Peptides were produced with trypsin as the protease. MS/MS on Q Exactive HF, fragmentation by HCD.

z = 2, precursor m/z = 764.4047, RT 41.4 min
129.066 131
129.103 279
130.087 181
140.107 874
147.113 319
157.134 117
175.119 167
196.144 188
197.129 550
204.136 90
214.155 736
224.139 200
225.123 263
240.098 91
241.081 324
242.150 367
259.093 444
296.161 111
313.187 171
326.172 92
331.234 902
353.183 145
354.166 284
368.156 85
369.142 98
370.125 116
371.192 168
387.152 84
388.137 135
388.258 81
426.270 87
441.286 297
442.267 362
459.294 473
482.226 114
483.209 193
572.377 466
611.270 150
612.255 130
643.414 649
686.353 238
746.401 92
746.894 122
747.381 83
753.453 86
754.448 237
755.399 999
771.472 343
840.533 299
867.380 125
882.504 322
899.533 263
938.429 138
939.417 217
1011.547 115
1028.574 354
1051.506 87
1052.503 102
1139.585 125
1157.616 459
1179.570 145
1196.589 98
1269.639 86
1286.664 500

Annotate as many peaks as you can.
mz,ion
147.113,y1
331.234,y2
459.294,y3
572.377,y4
643.414,y5
771.472,y6
899.533,y7
1028.574,y8
1157.616,y9
1286.664,y10
242.150,b2
371.192,b3
129.103,y1-H2O
130.087,y1-NH3
441.286,y3-H2O
442.267,y3-NH3
754.448,y6-NH3
882.504,y7-NH3
1011.547,y8-NH3
1269.639,y10-NH3
224.139,b2-H2O
225.123,b2-NH3
353.183,b3-H2O
354.166,b3-NH3
482.226,b4-H2O
483.209,b4-NH3
611.270,b5-H2O
612.255,b5-NH3
867.380,b7-H2O
938.429,b8-H2O
1051.506,b9-H2O
1179.570,b10-H2O
214.155,a2
755.399,precursor-H2O++
241.081,int EE-H2O
259.093,int EE
313.187,int QK[Propionyl]
369.142,int EEQ-H2O
370.125,int EEE-H2O
387.152,int EEQ
388.137,int EEE
426.270,int LQK[Propionyl]
1052.503,b9-H2O 13C

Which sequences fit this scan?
{"QLEEEQQALQK[Propionyl]K": "high"}